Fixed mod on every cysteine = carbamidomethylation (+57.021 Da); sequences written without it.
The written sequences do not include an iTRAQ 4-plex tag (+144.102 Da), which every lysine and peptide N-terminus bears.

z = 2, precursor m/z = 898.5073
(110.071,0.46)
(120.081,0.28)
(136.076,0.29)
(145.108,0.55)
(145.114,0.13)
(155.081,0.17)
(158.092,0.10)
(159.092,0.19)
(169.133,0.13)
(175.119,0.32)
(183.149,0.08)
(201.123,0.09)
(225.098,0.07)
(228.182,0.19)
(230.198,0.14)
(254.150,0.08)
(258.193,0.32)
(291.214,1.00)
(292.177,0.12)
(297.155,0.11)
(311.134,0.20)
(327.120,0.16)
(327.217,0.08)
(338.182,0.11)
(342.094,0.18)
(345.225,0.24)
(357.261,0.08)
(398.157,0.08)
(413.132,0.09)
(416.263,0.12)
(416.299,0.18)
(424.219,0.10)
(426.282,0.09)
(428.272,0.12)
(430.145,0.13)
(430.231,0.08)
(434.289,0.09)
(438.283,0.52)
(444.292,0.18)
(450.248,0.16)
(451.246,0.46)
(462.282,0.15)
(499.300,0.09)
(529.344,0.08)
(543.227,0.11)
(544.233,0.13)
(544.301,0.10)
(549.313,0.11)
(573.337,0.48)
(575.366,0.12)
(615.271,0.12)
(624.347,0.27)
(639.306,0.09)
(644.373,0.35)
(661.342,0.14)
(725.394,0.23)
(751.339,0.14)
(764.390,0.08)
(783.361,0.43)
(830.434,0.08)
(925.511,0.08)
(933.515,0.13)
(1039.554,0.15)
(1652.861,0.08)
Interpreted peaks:
ion	m/z
y1	291.214
y2	438.283
y4	624.347
y5	725.394
y7	925.511
y8	1039.554
b1	258.193
b2	345.225
b3	444.292
b4	573.337
b5	644.373
y3-H2O	549.313
b2-H2O	327.217
b3-H2O	426.282
a1	230.198
a3	416.299
imm. F	120.081
whole tag	145.108
Peptide call: LSVEALNSLTGEFK 99%
Monoisotopic mass: 1794.9971 Da
Intensity explained: 44%
Cleavages seen: 11 of 13
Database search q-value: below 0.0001
Protein match: Creatine kinase M-type (Ckm, P07310)
Species: Mus musculus
Precursor neutral mass: 1795.000 Da

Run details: Organism of origin: Mus musculus. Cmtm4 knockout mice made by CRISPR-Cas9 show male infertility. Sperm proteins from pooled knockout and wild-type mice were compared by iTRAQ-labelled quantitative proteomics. Recorded for this sample: material: sperm; itraq mix: Cmtm4 knockout and wild type. Protease used: trypsin. The mass spectrometer used for acquisition was Q Exactive.